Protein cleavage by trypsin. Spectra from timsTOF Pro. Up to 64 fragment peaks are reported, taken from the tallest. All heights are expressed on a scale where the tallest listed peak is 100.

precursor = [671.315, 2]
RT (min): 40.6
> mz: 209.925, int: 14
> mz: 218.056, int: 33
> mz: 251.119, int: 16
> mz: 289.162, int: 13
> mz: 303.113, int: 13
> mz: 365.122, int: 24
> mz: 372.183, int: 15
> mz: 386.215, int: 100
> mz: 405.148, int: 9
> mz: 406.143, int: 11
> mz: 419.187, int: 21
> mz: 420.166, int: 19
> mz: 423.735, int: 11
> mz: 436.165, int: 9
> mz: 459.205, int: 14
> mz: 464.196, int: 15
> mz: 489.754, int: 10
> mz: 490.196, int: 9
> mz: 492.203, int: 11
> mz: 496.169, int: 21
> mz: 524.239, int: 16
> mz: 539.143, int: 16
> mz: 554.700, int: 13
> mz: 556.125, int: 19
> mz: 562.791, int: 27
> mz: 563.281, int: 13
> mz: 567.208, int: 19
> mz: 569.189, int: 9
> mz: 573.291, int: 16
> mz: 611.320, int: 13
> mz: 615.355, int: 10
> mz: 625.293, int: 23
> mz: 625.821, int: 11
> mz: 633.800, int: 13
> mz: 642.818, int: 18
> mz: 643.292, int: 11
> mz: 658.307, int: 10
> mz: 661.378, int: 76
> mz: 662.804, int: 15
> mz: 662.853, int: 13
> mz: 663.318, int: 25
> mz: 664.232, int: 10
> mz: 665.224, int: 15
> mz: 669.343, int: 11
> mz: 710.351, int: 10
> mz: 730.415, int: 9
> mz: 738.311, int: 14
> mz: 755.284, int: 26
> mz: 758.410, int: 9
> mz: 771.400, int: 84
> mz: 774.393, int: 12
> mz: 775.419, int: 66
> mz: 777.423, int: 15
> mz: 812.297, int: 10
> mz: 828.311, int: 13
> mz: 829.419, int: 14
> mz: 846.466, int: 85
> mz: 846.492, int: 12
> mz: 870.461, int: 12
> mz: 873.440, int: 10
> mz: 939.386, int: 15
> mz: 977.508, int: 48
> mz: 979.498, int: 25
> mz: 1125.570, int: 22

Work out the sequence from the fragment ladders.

Precursor m/z 671.315 at 2+ works out to 1340.615 Da neutral mass.

y-ion ladder, read starting at the C-terminus, from H2O plus a proton (19.018):
y2 289.162: +270.144 = a gap that fits N + R (order open)
y3 386.215: +97.053 = P
y5 661.378: +275.163 = a gap that fits F + K (order open)
y6 775.419: +114.041 = N
y7 846.466: +71.047 = A
y8 977.508: +131.042 = M
Spacing between the final y ion and MH+: 364.11 = a gap, not read here

We read the b series from the N-terminus, starting from a proton (1.007):
b2 218.056: +217.049 = a gap that fits C(+57.02) + G (order open)
b3 365.122: +147.066 = F
b4 496.169: +131.047 = M
b5 567.208: +71.039 = A
b7 828.311: +261.103 = a gap that fits F + N (order open)

The complement of y 661.378 lies 147.06 from b 828.311: F
The complement of y 386.215 lies 128.10 from b 828.311: K

Putting the steps together: <217.049>FMANFKP<270.144>. This is not a full sequence.

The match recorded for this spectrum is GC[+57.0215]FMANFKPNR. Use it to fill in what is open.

The gap of 217.049 is GC[+57.0215], calculated 217.052.
The gap of 270.144 is NR, calculated 270.144.
Peptide mass: 1340.612 Da (calculated).

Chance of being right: 99%
What each peak is:
* 218.056 = b2
* 289.162 = y2
* 365.122 = b3
* 386.215 = y3
* 423.735 = y7 2+
* 464.196 = int(FMAN)
* 496.169 = b4
* 562.791 = y9 2+
* 567.208 = b5
* 661.378 = y5
* 662.804 = precursor-NH3 2+
* 664.232 = b6-NH3
* 775.419 = y6
* 828.311 = b7
* 829.419 = y7-NH3
* 846.466 = y7
* 939.386 = b8-NH3
* 977.508 = y8